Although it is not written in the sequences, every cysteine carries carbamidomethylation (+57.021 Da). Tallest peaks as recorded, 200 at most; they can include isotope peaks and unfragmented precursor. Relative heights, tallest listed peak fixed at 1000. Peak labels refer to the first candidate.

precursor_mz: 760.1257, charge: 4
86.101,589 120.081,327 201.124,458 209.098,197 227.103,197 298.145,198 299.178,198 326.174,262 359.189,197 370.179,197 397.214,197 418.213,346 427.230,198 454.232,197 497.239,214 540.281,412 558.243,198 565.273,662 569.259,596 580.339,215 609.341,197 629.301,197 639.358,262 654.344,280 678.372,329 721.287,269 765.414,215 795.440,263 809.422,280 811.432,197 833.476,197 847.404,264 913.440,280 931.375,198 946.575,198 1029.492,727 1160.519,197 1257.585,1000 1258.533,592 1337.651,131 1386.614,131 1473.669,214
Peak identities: 418.213: y3, 565.273: y4, 678.372: y5, 1029.492: y8, 1160.519: y9, 1257.585: y10, 629.301: y10(2+), 1386.614: y11, 1473.669: y12, 201.124: a2, 454.232: internal PEQV, 569.259: internal PEQVD, 120.081: immonium F
Assignment: VEEVSLPEQVDIIISEPMGYMLFNER
Chance of being right: 0.60
Other candidates: anything else (confidence 0.40)

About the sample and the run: Sample from Homo sapiens. Shotgun proteome profiling of a human induced pluripotent stem cell line using a long monolithic silica C18 column without prefractionation. Replicate injections were measured to build a protein database; no experimental comparison is designed. Experimental condition: material: induced pluripotent stem cells; strain: 32R1-P32. Proteins were digested with trypsin. MS/MS acquired on TripleTOF 5600.